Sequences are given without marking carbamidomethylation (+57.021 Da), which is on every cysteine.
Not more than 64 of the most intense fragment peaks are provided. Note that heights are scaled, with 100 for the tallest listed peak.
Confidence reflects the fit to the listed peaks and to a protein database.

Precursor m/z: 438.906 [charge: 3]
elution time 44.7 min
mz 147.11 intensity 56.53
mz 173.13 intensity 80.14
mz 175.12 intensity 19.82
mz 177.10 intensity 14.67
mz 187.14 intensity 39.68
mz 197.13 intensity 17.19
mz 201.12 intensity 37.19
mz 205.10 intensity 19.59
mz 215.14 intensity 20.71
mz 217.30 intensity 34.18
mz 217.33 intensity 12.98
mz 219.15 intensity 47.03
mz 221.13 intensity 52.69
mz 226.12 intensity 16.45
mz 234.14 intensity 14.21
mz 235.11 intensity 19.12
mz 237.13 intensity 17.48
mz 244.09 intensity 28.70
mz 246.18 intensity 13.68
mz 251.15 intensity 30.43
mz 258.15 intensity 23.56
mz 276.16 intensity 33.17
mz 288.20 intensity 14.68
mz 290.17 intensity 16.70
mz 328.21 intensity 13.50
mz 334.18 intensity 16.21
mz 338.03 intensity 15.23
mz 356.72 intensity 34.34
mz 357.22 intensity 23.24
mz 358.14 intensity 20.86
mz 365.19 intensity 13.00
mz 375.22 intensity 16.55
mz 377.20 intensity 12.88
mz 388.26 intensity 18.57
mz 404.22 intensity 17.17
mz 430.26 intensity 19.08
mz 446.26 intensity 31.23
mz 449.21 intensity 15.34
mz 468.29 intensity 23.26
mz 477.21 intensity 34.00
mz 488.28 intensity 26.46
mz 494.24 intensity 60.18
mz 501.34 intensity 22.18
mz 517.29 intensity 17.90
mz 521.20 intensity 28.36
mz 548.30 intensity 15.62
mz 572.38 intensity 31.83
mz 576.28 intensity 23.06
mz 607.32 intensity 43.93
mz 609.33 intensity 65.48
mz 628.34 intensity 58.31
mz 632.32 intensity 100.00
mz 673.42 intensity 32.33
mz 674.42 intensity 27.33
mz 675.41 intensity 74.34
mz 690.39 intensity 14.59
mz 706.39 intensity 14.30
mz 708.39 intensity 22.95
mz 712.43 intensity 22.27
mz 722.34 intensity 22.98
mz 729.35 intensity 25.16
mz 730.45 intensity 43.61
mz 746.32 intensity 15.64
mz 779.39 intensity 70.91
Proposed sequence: LHNEIVYAVEK
ID confidence: 0.99
Modified residues: none
Calculated monoisotopic mass: 1313.6980 Da
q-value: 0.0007
Observed mass: 1313.696 Da
Peak annotations:
mz 147.11 intensity 56.53 "y1"
mz 173.13 intensity 80.14 "?"
mz 175.12 intensity 19.82 "?"
mz 177.10 intensity 14.67 "?"
mz 187.14 intensity 39.68 "?"
mz 197.13 intensity 17.19 "?"
mz 201.12 intensity 37.19 "?"
mz 205.10 intensity 19.59 "?"
mz 215.14 intensity 20.71 "?"
mz 217.30 intensity 34.18 "?"
mz 217.33 intensity 12.98 "?"
mz 219.15 intensity 47.03 "?"
mz 221.13 intensity 52.69 "?"
mz 226.12 intensity 16.45 "?"
mz 234.14 intensity 14.21 "?"
mz 235.11 intensity 19.12 "?"
mz 237.13 intensity 17.48 "?"
mz 244.09 intensity 28.70 "?"
mz 246.18 intensity 13.68 "?"
mz 251.15 intensity 30.43 "b2"
mz 258.15 intensity 23.56 "y2-18"
mz 276.16 intensity 33.17 "y2"
mz 288.20 intensity 14.68 "?"
mz 290.17 intensity 16.70 "?"
mz 328.21 intensity 13.50 "?"
mz 334.18 intensity 16.21 "int(VYA)"
mz 338.03 intensity 15.23 "?"
mz 356.72 intensity 34.34 "?"
mz 357.22 intensity 23.24 "y3-18"
mz 358.14 intensity 20.86 "?"
mz 365.19 intensity 13.00 "b3"
mz 375.22 intensity 16.55 "y3"
mz 377.20 intensity 12.88 "?"
mz 388.26 intensity 18.57 "?"
mz 404.22 intensity 17.17 "?"
mz 430.26 intensity 19.08 "?"
mz 446.26 intensity 31.23 "y4"
mz 449.21 intensity 15.34 "?"
mz 468.29 intensity 23.26 "?"
mz 477.21 intensity 34.00 "b4-17"
mz 488.28 intensity 26.46 "?"
mz 494.24 intensity 60.18 "b4"
mz 501.34 intensity 22.18 "?"
mz 517.29 intensity 17.90 "?"
mz 521.20 intensity 28.36 "?"
mz 548.30 intensity 15.62 "?"
mz 572.38 intensity 31.83 "?"
mz 576.28 intensity 23.06 "?"
mz 607.32 intensity 43.93 "b5"
mz 609.33 intensity 65.48 "y5"
mz 628.34 intensity 58.31 "?"
mz 632.32 intensity 100.00 "?"
mz 673.42 intensity 32.33 "?"
mz 674.42 intensity 27.33 "?"
mz 675.41 intensity 74.34 "?"
mz 690.39 intensity 14.59 "y6-18"
mz 706.39 intensity 14.30 "b6"
mz 708.39 intensity 22.95 "y6"
mz 712.43 intensity 22.27 "?"
mz 722.34 intensity 22.98 "?"
mz 729.35 intensity 25.16 "?"
mz 730.45 intensity 43.61 "?"
mz 746.32 intensity 15.64 "?"
mz 779.39 intensity 70.91 "?"
Apparently also in the isolation window: FGTAIAAVK, 2+, precursor 439.26. Ions: 205.10 -> b2 | 246.18 -> y2 | 388.26 -> y4 | 501.34 -> y5 | 572.38 -> y6 | 673.42 -> y7

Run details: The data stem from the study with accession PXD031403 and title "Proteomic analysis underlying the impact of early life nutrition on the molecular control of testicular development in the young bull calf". Derived from Bos taurus. Recorded for this sample: material: testes parenchyma. Protease used: trypsin. Acquisition: HCD on Q Exactive.